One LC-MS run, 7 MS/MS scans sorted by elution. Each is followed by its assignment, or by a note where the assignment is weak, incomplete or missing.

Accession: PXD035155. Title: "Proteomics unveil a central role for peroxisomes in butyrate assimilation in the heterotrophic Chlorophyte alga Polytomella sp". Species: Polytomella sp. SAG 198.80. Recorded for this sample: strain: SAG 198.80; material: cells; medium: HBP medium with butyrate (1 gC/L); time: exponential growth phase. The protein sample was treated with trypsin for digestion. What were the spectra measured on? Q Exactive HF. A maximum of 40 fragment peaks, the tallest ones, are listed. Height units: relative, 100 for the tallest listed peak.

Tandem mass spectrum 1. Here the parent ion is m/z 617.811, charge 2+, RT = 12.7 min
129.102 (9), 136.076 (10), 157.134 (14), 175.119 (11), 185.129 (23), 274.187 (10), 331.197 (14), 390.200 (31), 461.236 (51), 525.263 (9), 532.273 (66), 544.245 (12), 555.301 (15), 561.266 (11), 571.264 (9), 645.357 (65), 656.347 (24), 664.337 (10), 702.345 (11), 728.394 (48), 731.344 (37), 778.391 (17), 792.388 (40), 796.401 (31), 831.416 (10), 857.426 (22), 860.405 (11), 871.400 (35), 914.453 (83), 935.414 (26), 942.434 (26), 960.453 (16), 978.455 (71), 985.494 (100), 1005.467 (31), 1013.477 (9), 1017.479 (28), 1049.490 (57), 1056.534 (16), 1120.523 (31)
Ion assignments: 390.200 -> y4, 461.236 -> y5, 532.273 -> y6, 645.357 -> y7, 792.388 -> y8, 978.455 -> y10, 1049.490 -> y11, 1120.523 -> y12, 185.129 -> b2, 702.345 -> b7, 129.102 -> y1-H2O, 728.394 -> y8-CH4SO, 914.453 -> y10-CH4SO, 960.453 -> y10-H2O, 985.494 -> y11-CH4SO, 1056.534 -> y12-CH4SO, 525.263 -> b6-CH4SO, 571.264 -> b6-H2O, 157.134 -> a2
Candidate: LAAGEM(ox)LAAGADK isolated at M+1
P(correct): 0.99
Backbone bonds with an ion: 8 of 12 | From protein: Oxysterol-binding protein (PPAR00522_LOCUS22186, A0A7S0VRR3) | Location: 357-369 | Measured neutral mass: 1233.607 Da (M+1 peak) | Residues whose order the peaks leave open: G4-E5, G10-K13

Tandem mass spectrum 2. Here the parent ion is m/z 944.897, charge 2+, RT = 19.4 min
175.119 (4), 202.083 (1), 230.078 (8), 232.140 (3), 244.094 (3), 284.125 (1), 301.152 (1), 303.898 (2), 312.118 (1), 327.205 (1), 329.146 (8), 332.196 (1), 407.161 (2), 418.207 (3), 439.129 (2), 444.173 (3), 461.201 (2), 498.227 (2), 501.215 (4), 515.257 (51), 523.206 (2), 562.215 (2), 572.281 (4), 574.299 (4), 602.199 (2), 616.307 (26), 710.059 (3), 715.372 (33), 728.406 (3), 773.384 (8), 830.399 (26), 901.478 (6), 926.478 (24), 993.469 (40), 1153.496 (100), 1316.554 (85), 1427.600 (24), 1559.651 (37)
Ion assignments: 175.119 -> y1, 232.140 -> y2, 418.207 -> y4, 515.257 -> y5, 616.307 -> y6, 715.372 -> y7, 830.399 -> y8, 993.469 -> y9, 1153.496 -> y10, 1316.554 -> y11, 1559.651 -> y13, 230.078 -> b2, 329.146 -> b3, 444.173 -> b4, 498.227 -> y5-NH3, 1427.600 -> y12-NH3, 312.118 -> b3-NH3, 202.083 -> a2, 301.152 -> a3, 244.094 -> int. DQ, 284.125 -> int. PGE, 439.129 -> int. C(cam)YD
Candidate: NDVDQYC(cam)YDVTPGEGR isolated at M+1
P(correct): 0.99
Backbone bonds with an ion: 13 of 15 | From protein: Golgi apparatus protein 1 (PPAR00522_LOCUS16388, A0A7S0YM23) | Location: 545-560 | Measured neutral mass: 1887.779 Da (M+1 peak) | Residues whose order the peaks leave open: N1-D2, G13-E14

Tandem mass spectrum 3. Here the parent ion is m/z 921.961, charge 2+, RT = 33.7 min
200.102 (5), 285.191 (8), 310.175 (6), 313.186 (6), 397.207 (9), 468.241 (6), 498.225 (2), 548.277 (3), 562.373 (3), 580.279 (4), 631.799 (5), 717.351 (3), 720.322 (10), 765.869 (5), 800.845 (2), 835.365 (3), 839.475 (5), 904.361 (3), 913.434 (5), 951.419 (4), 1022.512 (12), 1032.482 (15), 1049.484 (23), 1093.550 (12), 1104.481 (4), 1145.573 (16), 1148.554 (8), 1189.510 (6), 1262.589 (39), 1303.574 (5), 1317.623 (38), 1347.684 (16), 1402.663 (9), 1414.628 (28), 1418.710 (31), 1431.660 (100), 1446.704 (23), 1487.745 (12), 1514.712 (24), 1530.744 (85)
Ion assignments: 310.175 -> y2, 397.207 -> y3, 468.241 -> y4, 1032.482 -> y9, 1145.573 -> y10, 1317.623 -> y12, 1431.660 -> y13, 1530.744 -> y14, 765.869 -> y14++, 200.102 -> b3, 313.186 -> b4, 1049.484 -> b11, 1148.554 -> b12, 1262.589 -> b13, 1446.704 -> b15, 1414.628 -> y13-NH3, 285.191 -> a4, 1418.710 -> a15, 913.434 -> precursor-NH3++
Candidate: AGAIVNGDISEVNLASYK, carrying a sodium ion in place of a proton (+21.982 Da) at an undetermined site
P(correct): 0.90
From protein: Peroxiredoxin (PPAR00522_LOCUS22015, A0A7S0YR55) | Location: 15-32 | Measured neutral mass: 1841.907 Da

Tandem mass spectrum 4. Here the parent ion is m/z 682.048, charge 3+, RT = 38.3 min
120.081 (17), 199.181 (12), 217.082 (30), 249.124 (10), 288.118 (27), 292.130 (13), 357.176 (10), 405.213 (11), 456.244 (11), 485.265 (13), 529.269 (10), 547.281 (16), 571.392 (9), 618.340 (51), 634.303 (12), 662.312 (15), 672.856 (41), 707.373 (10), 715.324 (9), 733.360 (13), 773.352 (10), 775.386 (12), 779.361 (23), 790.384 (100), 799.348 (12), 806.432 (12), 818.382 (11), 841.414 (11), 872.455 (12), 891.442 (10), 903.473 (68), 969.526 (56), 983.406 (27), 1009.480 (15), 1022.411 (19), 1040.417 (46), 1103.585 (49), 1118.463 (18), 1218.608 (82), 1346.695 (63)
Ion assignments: 618.340 -> y5, 733.360 -> y6, 790.384 -> y7, 903.473 -> y8, 1103.585 -> y10, 1218.608 -> y11, 1346.695 -> y12, 773.352 -> y7-NH3, 199.181 -> a2
Candidate: ILSNAVVKDSLLGDGC(cam)IIR isolated at M+1
P(correct): 0.90
Backbone bonds with an ion: 7 of 18 | From protein: glucose-1-phosphate adenylyltransferase (PPAR00522_LOCUS19355, A0A7S0VIW4) | Location: 127-145 | Measured neutral mass: 2043.122 Da (M+1 peak) | Residues whose order the peaks leave open: I1-V7, S10-L11, G15-R19

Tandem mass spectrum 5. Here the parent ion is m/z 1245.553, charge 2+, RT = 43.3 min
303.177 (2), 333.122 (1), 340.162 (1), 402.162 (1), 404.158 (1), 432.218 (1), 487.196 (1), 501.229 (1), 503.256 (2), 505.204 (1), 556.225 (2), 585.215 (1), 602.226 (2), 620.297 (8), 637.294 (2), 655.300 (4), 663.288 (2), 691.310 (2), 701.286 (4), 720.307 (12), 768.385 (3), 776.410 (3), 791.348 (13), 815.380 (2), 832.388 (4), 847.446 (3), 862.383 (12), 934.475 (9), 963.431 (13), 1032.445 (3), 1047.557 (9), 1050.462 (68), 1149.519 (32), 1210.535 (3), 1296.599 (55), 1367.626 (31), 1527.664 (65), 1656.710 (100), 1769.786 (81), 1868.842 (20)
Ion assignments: 303.177 -> y3, 432.218 -> y4, 503.256 -> y5, 663.288 -> y6, 720.307 -> y7, 791.348 -> y8, 862.383 -> y9, 963.431 -> y10, 1050.462 -> y11, 1149.519 -> y12, 1296.599 -> y13, 1367.626 -> y14, 1527.664 -> y15, 1656.710 -> y16, 1769.786 -> y17, 1868.842 -> y18, 333.122 -> b4, 404.158 -> b5, 505.204 -> b6, 832.388 -> b9, 1032.445 -> y11-H2O, 340.162 -> b5-CH4SO, 487.196 -> b6-H2O, 602.226 -> b7-H2O, 655.300 -> b8-CH4SO, 701.286 -> b8-H2O, 768.385 -> b9-CH4SO
Candidate: AM(ox)GGATDVIEC(cam)AFVSTAAGC(cam)AEGAR isolated at M+2
P(correct): 0.99
Backbone bonds with an ion: 19 of 24 | From protein: Malate dehydrogenase (PPAR00522_LOCUS4260, A0A6U0UL10) | Location: 265-289 | Measured neutral mass: 2489.091 Da (M+2 peak) | Residues whose order the peaks leave open: A1-G4, G23-R25

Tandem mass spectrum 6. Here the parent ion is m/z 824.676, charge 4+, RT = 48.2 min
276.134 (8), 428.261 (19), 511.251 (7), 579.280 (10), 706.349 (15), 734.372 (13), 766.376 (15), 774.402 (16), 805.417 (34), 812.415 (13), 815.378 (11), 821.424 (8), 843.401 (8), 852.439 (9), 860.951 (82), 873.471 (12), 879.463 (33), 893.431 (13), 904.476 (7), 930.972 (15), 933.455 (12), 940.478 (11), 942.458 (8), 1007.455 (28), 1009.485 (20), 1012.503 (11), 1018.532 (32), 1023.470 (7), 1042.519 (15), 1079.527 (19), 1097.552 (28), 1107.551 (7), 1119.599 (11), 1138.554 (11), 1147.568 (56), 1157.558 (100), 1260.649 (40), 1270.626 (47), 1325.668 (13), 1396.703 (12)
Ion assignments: 774.402 -> y7, 873.471 -> y8, 1097.552 -> y10, 1325.668 -> y12, 1396.703 -> y13, 734.372 -> y14++, 812.415 -> y16++, 860.951 -> y17++, 766.376 -> b7, 879.463 -> b8, 1042.519 -> b9, 1157.558 -> b10, 579.280 -> b10++, 1270.626 -> b11, 852.439 -> y17-NH3++, 930.972 -> y19-H2O++
Candidate: SQVSHLNLYDLFGTPGVAADISHVNTNAQVK
P(correct): 0.90
Backbone bonds with an ion: 13 of 30 | From protein: Malate dehydrogenase (PPAR00522_LOCUS17819, A0A6U0Y689) | Location: 48-78 | Measured neutral mass: 3294.675 Da | Cleavage: one end was not made by the enzyme | Residues whose order the peaks leave open: S1-N7, F12-T14, G16-V17, D20-I21, S22-H23, N25-K31

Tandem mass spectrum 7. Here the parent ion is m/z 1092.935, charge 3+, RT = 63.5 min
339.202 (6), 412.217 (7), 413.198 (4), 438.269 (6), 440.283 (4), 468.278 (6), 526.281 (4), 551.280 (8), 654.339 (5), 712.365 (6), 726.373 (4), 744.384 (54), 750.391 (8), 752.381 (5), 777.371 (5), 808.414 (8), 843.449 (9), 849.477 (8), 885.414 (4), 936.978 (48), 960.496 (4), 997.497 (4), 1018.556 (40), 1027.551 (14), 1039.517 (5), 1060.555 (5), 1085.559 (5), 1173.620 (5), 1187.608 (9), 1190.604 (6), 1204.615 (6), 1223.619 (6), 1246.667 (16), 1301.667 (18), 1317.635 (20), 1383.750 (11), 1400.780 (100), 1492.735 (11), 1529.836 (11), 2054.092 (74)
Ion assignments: 1400.780 -> y12, 2054.092 -> y18, 1027.551 -> y18++, 1173.620 -> y10-NH3, 1383.750 -> y12-NH3, 1018.556 -> y18-H2O++, 339.202 -> int. PQI, 412.217 -> int. PSVQ, 438.269 -> int. PQIV
Candidate: STVSPSVQPQIVPSEVLQPLNEINAFLNKK
P(correct): 0.30
Measured neutral mass: 3275.783 Da